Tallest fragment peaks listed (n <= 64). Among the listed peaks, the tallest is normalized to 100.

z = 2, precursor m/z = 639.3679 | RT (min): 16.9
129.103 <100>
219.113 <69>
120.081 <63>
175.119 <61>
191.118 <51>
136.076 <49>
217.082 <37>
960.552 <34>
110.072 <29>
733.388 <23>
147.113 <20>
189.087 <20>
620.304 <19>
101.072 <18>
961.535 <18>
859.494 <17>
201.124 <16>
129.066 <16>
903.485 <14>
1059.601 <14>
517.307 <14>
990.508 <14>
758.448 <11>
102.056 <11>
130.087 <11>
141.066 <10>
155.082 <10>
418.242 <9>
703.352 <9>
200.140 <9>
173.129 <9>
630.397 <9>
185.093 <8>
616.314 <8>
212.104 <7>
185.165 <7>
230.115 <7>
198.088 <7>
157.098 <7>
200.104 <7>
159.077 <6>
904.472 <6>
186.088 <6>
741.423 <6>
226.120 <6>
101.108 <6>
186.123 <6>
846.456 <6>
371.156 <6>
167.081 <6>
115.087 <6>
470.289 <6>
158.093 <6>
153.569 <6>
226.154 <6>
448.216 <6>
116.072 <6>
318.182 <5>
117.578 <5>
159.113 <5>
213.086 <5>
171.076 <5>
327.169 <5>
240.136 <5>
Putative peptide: AFVTTQLVKDR
Confidence in the match: 0.99
Alternative assignments: n/a
PTMs: none | Precursor mass error: +5.7 ppm | Organism: Nitrospira moscoviensis | Peptide ends: one end was not made by the enzyme | Order taken from the database: A1-F2, K9-D10
Marked peaks: 175.12 = y1 +R, 418.24 = y3 +KD, 517.31 = y4 +V, 630.40 = y5 +L, 758.45 = y6 +Q, 859.49 = y7 +T, 960.55 = y8 +T, 1059.60 = y9 +V, 219.11 = b2 +AF, 318.18 = b3 +V, 158.09 = y1-NH3, 741.42 = y6-NH3, 191.12 = a2, 101.07 = immonium Q, 101.11 = immonium K, 120.08 = immonium F

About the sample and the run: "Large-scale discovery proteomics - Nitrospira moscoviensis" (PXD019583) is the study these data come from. Sample organism: Nitrospira moscoviensis. Sample conditions: strain: M-1; genome: NZ_CP011801.1; material: cells; medium: NOB mineral salts medium with nitrite; setting: membrane bioreactor, steady state; extract: membrane protein fraction (DDM solubilised). The enzyme used for digestion was trypsin. The instrument in this experiment was Q Exactive.